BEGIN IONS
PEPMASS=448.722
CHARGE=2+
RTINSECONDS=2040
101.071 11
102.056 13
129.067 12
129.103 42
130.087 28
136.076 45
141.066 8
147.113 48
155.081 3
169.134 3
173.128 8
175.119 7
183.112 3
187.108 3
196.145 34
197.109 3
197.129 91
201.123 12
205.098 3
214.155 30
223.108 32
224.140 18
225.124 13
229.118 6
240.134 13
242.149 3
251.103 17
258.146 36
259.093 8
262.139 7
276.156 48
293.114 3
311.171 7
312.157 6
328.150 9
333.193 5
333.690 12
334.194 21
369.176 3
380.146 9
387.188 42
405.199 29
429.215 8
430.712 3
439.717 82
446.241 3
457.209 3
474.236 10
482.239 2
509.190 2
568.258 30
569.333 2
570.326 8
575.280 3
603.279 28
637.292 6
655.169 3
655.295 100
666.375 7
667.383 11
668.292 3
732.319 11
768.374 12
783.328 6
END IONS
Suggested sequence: QLSYEEK 0.99
Molecular formula: C39H61N9O15
Bonds covered: 6 of 6
Taxon: Gallus gallus
Stretches of unproven order: none
Fragment matches: y5 at 655.295 | precursor-H2O 2+ at 439.717 | y2 at 276.156 | y1 at 147.113 | immonium Y at 136.076 | y3-H2O at 387.188 | y1-H2O at 129.103 | y2-H2O at 258.146 | SY-CO internal at 223.108 | a2 at 214.155 | y4 at 568.258 | y3 at 405.199 | b5-H2O at 603.279 | y1-NH3 at 130.087 | b2-H2O at 224.140 | SY internal at 251.103 | b2-NH3 at 225.124 | immonium E at 102.056 | LS internal at 201.123 | y6 at 768.374 | b6-H2O at 732.319 | a1 at 101.071 | b4-H2O at 474.236 | y5 2+ at 328.150 | SYE internal at 380.146 | LS-CO internal at 173.128 | EE internal at 259.093 | b3-H2O at 311.171 | b3-NH3 at 312.157 | y5-H2O at 637.292 | YE internal at 293.114 | b2 at 242.149 | LS-H2O internal at 183.112 | SYEE internal at 509.190

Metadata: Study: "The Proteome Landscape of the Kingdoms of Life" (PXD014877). Experimental condition: organism: Gallus gallus; fraction: high-pH fraction 7. Protein cleavage by trypsin. Spectra were acquired by HCD fragmentation; the instrument was Q Exactive.